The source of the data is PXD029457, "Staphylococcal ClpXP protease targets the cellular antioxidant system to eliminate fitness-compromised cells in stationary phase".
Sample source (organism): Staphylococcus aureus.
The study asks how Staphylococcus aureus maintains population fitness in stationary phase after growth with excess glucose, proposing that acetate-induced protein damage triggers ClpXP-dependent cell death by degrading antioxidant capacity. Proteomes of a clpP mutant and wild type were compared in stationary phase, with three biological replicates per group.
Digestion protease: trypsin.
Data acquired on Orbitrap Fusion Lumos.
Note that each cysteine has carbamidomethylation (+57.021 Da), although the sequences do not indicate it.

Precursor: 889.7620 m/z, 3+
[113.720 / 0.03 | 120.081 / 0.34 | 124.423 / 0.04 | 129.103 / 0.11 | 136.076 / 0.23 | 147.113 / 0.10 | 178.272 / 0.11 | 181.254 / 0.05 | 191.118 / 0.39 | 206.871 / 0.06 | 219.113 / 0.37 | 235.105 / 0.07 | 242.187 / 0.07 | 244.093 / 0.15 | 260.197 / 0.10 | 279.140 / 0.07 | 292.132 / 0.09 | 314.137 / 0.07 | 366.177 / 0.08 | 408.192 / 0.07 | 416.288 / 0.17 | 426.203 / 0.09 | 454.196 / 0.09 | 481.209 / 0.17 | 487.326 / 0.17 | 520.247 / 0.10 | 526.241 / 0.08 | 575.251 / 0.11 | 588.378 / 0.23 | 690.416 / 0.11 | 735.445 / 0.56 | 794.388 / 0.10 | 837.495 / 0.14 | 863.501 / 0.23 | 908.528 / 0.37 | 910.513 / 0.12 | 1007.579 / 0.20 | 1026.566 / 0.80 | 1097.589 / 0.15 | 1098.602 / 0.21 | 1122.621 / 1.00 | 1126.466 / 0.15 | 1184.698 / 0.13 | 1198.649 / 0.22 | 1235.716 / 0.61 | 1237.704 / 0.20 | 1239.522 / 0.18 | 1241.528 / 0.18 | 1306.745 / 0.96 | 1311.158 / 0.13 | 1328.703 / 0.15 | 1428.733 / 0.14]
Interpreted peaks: 147.113 -> y1, 260.197 -> y2, 416.288 -> y4, 487.326 -> y5, 588.378 -> y6, 735.445 -> y7, 863.501 -> y8, 1026.566 -> y9, 1097.589 -> y10, 1198.649 -> y11, 1428.733 -> y13, 219.113 -> b2, 366.177 -> b3, 481.209 -> b4, 1126.466 -> b10, 1239.522 -> b11, 129.103 -> y1-H2O, 242.187 -> y2-H2O, 191.118 -> a2, 292.132 -> YQ internal, 120.081 -> imm(F), 136.076 -> imm(Y)
Best candidate: AFFDPNTEM[+15.9949]GLTETAYQFTAGVLK
Est. probability: 0.98
Molecular formula: C121H179N27O39S; Calculated mass: 2666.2574 Da; Precursor mass error: +2.5 ppm; Share of listed intensity explained: 47%; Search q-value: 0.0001; Measured neutral mass: 2666.264 Da; Order not shown by the fragments: A1-F2, P5-G10, T12-E13, G21-V22